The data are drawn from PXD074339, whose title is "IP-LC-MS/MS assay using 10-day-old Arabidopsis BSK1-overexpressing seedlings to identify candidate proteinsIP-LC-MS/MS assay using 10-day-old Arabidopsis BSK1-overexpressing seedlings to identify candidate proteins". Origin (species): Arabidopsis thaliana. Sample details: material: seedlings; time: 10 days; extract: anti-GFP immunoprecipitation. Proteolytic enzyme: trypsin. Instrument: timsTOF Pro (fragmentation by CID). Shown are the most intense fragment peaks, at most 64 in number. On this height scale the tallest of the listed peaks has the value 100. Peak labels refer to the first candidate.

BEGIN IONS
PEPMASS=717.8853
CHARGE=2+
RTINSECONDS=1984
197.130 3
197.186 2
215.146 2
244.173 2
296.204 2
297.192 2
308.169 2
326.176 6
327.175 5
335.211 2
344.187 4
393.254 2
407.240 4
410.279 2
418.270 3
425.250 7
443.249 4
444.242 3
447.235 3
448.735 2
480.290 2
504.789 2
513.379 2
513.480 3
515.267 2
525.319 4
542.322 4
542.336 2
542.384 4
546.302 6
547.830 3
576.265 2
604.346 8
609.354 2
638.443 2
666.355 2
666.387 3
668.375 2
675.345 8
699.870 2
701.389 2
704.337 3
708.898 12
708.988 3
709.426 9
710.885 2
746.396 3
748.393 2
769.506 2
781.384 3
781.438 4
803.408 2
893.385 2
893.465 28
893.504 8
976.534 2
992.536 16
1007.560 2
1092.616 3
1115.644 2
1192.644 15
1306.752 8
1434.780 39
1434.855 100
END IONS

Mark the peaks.
- precursor, 1434.780
- y_7, 893.465
- y_8, 992.536
- y_10, 1192.644
- y_5, 675.345
- b_4-H2O, 425.250
- b_3-H2O, 326.176
- y_4, 546.302
- b_4, 443.249
- b_3, 344.187
- b_5, 542.322
- y_6, 746.396
- y_7 2+, 447.235

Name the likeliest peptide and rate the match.
1) ELTVVFAEENRK: 99%

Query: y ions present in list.
y4, y5, y6, y7, y8 and y10.

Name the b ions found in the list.
b3, b4 and b5.

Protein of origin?
Serine/arginine-rich SC35-like splicing factor SCL30A (SCL30A, Q9LHP2), residues 107 to 118; number of other genes with the same peptide: 4.

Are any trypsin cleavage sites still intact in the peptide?
Yes, 1; the enzyme did not cut after R11.